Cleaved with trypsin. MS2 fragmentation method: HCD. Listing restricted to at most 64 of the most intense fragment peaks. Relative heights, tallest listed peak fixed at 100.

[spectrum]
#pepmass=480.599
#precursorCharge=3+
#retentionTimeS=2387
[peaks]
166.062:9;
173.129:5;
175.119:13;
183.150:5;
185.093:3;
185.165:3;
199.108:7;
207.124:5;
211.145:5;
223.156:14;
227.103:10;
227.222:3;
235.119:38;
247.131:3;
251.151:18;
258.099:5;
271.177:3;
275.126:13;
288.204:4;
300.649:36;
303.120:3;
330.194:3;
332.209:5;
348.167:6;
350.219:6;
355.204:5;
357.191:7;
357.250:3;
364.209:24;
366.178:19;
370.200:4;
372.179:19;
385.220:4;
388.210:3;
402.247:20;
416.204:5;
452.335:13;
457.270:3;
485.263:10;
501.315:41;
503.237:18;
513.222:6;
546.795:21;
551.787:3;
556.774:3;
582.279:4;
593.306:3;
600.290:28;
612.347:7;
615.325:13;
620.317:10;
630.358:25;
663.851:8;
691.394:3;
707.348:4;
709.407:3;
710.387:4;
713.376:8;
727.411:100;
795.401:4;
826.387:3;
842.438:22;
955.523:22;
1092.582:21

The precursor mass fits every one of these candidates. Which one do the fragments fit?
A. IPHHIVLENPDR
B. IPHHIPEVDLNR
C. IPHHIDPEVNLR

The answer is C, IPHHIDPEVNLR. b and y ions matched to peaks: 9 for A, 10 for B and 17 for C.

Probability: 0.99
Identified fragments:
727.411: y6
501.315: y4
235.119: internal PH
600.290: internal PHHID
630.358: y5
364.209: y6^2
842.438: y7
955.523: y8
1092.582: y9
546.795: y9^2
402.247: y3
366.178: internal HID
372.179: internal PHH
503.237: internal HHID
251.151: internal HI
223.156: internal HI-CO
275.126: internal HH
175.119: y1
615.325: y10^2
227.103: internal PE
485.263: b4
713.376: b6
663.851: y11^2
199.108: internal PE-CO
357.191: b6^2
612.347: y5-H2O
355.204: y6-H2O^2
183.150: a2
207.124: internal PH-CO
211.145: b2
288.204: y2
385.220: y3-NH3
710.387: y6-NH3
709.407: y6-H2O
330.194: b3-H2O
457.270: a4
388.210: internal HHI
247.131: internal HH-CO
271.177: y2-NH3